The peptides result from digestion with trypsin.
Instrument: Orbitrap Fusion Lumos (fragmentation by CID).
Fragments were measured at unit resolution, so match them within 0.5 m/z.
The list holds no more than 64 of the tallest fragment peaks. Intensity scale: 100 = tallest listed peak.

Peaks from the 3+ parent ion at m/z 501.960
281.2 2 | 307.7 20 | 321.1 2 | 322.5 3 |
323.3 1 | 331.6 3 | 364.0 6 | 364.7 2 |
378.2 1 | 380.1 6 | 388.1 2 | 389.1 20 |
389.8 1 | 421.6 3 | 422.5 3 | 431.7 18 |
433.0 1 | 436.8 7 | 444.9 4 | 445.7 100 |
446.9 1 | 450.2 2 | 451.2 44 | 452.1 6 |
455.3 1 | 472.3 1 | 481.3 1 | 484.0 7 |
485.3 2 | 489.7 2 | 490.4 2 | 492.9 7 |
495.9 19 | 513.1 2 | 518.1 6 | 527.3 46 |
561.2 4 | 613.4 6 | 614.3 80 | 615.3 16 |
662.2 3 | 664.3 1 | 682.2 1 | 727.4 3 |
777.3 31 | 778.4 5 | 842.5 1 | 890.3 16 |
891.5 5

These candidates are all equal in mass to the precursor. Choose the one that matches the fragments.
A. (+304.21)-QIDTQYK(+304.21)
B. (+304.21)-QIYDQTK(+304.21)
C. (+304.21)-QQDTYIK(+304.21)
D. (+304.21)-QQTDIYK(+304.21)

D, which is (+304.21)-QQTDIYK(+304.21). Counting the matched b and y ions gives 6 for A, 2 for B, 7 for C and 13 for D.

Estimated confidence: very strong, 99%
Annotated peaks:
y2++	307.7
b4-H2O++	380.1
b4++	389.1
y4++	421.6
b5-H2O++	436.8
b5++	445.7
y1	451.2
y1 isotope	452.1
precursor-H2O+++	495.9
b6-H2O++	518.1
b6++	527.3
b2	561.2
y2	614.3
y2 isotope	615.3
b3	662.2
y3	727.4
b4	777.3
b4 isotope	778.4
b5	890.3
b5 isotope	891.5